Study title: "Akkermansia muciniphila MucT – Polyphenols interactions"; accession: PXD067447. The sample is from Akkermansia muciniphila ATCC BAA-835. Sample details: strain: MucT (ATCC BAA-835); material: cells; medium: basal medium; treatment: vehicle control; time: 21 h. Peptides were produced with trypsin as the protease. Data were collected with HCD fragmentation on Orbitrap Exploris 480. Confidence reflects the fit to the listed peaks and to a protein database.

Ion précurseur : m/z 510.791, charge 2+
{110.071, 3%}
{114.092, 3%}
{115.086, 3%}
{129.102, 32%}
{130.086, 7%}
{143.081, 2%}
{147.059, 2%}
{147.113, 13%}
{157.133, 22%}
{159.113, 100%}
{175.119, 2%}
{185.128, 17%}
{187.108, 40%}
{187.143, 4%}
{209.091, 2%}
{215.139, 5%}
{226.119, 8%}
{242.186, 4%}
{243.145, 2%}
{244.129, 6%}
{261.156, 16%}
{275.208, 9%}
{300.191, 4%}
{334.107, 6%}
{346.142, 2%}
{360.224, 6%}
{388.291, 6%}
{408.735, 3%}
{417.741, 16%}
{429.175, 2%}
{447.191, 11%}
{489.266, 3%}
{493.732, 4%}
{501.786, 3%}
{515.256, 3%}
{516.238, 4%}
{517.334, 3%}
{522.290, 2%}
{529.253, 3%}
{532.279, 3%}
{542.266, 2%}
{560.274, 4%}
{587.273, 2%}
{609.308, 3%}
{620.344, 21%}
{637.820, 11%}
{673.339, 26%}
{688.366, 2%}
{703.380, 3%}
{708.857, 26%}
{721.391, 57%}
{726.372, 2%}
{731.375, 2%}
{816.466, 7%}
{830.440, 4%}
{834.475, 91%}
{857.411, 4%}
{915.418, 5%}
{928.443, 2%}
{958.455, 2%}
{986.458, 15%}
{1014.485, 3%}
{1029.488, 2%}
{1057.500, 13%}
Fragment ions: {"147.113": "y1", "275.208": "y2", "388.291": "y3", "517.334": "y4", "620.344": "y5", "721.391": "y6", "834.475": "y7", "417.741": "y7++", "187.108": "b2", "300.191": "b3", "129.102": "y1-H2O", "130.086": "y1-NH3", "703.380": "y6-H2O", "816.466": "y7-H2O", "408.735": "y7-H2O++", "159.113": "a2", "501.786": "precursor-H2O++", "187.143": "internal LT-CO", "215.139": "internal LT", "242.186": "internal LK", "334.107": "internal TCE", "346.142": "internal CEL", "447.191": "internal LTCE"}
Peptide matches:
1. SVLTCELKK [secure, 99%]
Mods: none
Chemical formula: C44H81N11O14S
Share of listed intensity explained: 64%
From protein: DNA-directed RNA polymerase subunit beta' (rpoC, B2UQY1)
Organism: Akkermansia muciniphila